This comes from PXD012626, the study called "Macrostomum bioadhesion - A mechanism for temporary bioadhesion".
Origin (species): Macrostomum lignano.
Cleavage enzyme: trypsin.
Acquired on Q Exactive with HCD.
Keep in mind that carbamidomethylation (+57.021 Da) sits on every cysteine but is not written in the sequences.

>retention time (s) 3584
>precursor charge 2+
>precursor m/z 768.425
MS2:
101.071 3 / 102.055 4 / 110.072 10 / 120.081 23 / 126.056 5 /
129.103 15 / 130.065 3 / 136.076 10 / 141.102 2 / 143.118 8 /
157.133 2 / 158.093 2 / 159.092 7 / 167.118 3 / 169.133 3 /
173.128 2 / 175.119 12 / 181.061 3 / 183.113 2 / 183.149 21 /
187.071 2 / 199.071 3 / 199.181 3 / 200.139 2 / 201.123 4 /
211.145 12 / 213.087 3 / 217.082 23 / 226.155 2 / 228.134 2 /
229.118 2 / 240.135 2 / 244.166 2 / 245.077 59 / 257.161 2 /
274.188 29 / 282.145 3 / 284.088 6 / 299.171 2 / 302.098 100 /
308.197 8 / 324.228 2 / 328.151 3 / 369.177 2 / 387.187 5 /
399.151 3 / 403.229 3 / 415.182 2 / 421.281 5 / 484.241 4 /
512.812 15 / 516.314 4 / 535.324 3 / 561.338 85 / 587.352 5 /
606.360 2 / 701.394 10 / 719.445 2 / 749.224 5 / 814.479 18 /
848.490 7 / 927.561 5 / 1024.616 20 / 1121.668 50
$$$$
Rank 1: DEGLPPILNALEVR [99%]
Formula: C68H114N18O22 | Calculated mass: 1534.8355 Da | Explained intensity: 78% | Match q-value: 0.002 | Stretches of unproven order: D1-E2
Fragment matches:
m/z 102.055: Imm-E
m/z 158.093: y1-NH3
m/z 175.119: y1
m/z 183.149: internal LP-CO
m/z 187.071: internal EG
m/z 200.139: internal LN-CO
m/z 201.123: internal EV-CO
m/z 211.145: internal LP
m/z 217.082: a2
m/z 228.134: internal LN
m/z 229.118: internal EV
m/z 245.077: b2
m/z 257.161: y2-NH3
m/z 274.188: y2
m/z 284.088: b3-H2O
m/z 299.171: internal LNA
m/z 302.098: b3
m/z 308.197: internal LPP
m/z 324.228: internal PIL
m/z 387.187: a4
m/z 403.229: y3
m/z 415.182: b4
m/z 421.281: internal LPPI
m/z 512.812: y9++
m/z 516.314: y4
m/z 535.324: internal PPILN
m/z 561.338: y10++
m/z 587.352: y5
m/z 606.360: internal PPILNA
m/z 701.394: y6
m/z 814.479: y7
m/z 927.561: y8
m/z 1024.616: y9
m/z 1121.668: y10